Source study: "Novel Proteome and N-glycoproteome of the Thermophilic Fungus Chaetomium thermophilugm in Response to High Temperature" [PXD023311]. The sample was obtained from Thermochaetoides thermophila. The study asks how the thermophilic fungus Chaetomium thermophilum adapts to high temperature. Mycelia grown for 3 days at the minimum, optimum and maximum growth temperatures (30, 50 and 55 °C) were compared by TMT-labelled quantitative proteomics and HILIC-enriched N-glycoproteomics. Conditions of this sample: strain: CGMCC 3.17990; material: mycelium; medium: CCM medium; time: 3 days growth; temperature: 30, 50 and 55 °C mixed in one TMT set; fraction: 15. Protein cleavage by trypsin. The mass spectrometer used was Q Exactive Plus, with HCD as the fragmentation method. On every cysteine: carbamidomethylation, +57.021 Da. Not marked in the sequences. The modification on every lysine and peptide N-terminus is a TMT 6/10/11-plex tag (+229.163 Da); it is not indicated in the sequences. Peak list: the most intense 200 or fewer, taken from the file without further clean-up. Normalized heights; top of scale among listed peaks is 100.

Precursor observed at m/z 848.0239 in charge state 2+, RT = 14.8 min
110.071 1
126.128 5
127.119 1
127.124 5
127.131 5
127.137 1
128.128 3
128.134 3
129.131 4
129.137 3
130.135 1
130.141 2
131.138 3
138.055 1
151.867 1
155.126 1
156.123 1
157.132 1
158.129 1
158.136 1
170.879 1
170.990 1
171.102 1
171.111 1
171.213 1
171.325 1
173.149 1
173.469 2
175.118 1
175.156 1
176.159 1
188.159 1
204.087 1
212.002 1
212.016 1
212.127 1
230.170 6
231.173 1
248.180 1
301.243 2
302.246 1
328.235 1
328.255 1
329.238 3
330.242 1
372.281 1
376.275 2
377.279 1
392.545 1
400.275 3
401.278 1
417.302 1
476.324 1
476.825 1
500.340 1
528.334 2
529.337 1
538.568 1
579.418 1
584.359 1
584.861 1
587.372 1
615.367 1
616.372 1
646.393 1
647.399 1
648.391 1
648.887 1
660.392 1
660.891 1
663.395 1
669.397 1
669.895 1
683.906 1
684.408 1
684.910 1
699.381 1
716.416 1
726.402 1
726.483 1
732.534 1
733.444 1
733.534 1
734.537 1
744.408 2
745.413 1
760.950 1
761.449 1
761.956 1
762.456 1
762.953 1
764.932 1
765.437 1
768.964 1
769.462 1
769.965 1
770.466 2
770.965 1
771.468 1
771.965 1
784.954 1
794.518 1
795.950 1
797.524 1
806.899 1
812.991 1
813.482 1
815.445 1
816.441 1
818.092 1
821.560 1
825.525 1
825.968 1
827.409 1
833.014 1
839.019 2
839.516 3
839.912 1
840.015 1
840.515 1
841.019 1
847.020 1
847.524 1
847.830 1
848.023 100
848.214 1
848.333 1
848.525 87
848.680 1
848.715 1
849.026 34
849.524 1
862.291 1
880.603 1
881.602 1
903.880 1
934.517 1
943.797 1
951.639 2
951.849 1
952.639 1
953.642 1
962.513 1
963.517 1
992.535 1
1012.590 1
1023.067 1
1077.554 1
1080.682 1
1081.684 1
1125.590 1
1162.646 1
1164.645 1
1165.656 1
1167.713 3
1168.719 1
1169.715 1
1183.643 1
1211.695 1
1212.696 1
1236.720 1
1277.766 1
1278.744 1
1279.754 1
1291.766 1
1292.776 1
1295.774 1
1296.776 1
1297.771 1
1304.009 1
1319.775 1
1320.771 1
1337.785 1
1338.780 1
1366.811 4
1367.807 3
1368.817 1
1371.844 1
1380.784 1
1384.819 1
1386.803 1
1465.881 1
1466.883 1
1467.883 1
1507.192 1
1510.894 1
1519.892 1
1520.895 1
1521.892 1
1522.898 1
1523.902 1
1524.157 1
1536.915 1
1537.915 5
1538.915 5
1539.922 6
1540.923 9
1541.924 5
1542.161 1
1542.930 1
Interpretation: VAQSEAFKK - confident, 99%
Mods: only the fixed ones
Elemental formula: C69[13C]12H134N15[15N]3O20
Error: -0.2 ppm
Explained intensity: 82%
Bond coverage: 8 of 8
Protein match: Putative fatty acid binding protein (CTHT_0038410, G0S8K5)
Residues whose order the peaks leave open: none
Annotation: 126.128 = reporter ion; 127.119 = reporter ion; 127.124 = reporter ion; 127.131 = reporter ion; 127.137 = reporter ion; 128.128 = reporter ion; 128.134 = reporter ion; 129.131 = reporter ion; 129.137 = reporter ion; 130.135 = reporter ion; 130.141 = reporter ion; 131.138 = reporter ion; 230.170 = whole tag; 231.173 = whole tag isotope; 301.243 = a1; 302.246 = a1 isotope; 329.238 = b1; 330.242 = b1 isotope; 372.281 = a2; 376.275 = y1; 377.279 = y1 isotope; 400.275 = b2; 401.278 = b2 isotope; 476.324 = y4++; 476.825 = y4++ isotope; 500.340 = a3; 528.334 = b3; 529.337 = b3 isotope; 584.359 = y6++; 584.861 = y6++ isotope; 587.372 = a4; 615.367 = b4; 616.372 = b4 isotope; 648.391 = y7++; 648.887 = y7++ isotope; 660.392 = b8++; 660.891 = b8++ isotope; 683.906 = y8++; 684.408 = y8++ isotope; 684.910 = y8++ 2nd isotope; 716.416 = a5; 726.402 = b5-H2O; 733.534 = y2; 734.537 = y2 isotope; 744.408 = b5; 745.413 = b5 isotope; 815.445 = b6; 839.019 = precursor-H2O++; 839.516 = precursor-NH3++; 840.015 = precursor-NH3++ isotope; 840.515 = precursor-NH3++ 2nd isotope; 841.019 = precursor-NH3++ 3rd isotope; 848.023 = precursor++; 848.525 = precursor++ isotope; 849.026 = precursor++ 2nd isotope; 849.524 = precursor++ 3rd isotope; 880.603 = y3; 881.602 = y3 isotope; 934.517 = a7; 951.639 = y4; 952.639 = y4 isotope; 953.642 = y4 2nd isotope; 962.513 = b7; 963.517 = b7 isotope; 1080.682 = y5; 1081.684 = y5 isotope; 1167.713 = y6; 1168.719 = y6 isotope; 1169.715 = y6 2nd isotope; 1277.766 = y7-H2O; 1278.744 = y7-NH3; 1279.754 = y7-NH3 isotope; 1295.774 = y7; 1296.776 = y7 isotope; 1297.771 = y7 2nd isotope; 1319.775 = b8; 1320.771 = b8 isotope; 1366.811 = y8; 1367.807 = y8 isotope; 1368.817 = y8 2nd isotope